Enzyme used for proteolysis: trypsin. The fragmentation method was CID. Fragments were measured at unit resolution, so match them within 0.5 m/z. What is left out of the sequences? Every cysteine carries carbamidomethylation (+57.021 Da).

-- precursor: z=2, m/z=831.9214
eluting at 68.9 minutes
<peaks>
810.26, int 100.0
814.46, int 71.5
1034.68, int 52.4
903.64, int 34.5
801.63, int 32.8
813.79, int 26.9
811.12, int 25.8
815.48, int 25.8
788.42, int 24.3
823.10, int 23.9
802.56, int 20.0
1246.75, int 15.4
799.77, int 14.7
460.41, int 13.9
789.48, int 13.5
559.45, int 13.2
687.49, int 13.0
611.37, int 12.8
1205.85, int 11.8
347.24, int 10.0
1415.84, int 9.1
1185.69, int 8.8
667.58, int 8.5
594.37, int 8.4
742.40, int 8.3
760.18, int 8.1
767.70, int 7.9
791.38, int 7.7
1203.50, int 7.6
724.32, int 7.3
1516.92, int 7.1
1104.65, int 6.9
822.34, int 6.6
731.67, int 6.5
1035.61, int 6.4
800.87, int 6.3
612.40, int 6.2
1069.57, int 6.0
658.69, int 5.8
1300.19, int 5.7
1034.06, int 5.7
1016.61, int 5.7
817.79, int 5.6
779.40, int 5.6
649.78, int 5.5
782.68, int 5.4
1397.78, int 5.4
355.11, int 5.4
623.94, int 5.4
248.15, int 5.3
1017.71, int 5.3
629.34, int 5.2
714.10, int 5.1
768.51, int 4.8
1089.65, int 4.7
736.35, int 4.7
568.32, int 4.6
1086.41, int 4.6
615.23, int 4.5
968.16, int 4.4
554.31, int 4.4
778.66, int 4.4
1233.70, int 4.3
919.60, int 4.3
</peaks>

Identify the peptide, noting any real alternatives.
  EAEQK[Carbamyl]MTDGAVLVTK | 90%

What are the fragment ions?
1034.68 [y10] | 903.64 [y9] | 823.10 [parent-18^2] | 802.56 [y8] | 460.41 [y4] | 559.45 [y5] | 687.49 [y7] | 611.37 [b5-18] | 1205.85 [y11] | 347.24 [y3] | 1415.84 [b13] | 1185.69 [b11-18] | 667.58 [y12^2] | 594.37 [y11-18^2] | 742.40 [b6-18] | 767.70 [y14^2] | 1203.50 [b11] | 1104.65 [b10] | 1035.61 [y10 isotope] | 1397.78 [b13-18] | 248.15 [y2] | 629.34 [b5]

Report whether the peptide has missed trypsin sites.
Zero.

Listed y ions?
y2, y3, y4, y5, y7, y8, y9, y10, y11, y12 and y14.

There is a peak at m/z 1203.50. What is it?
The signal at m/z 1203.50 corresponds to b11, namely the first 11 residues (EAEQKMTDGAV), charge 1+.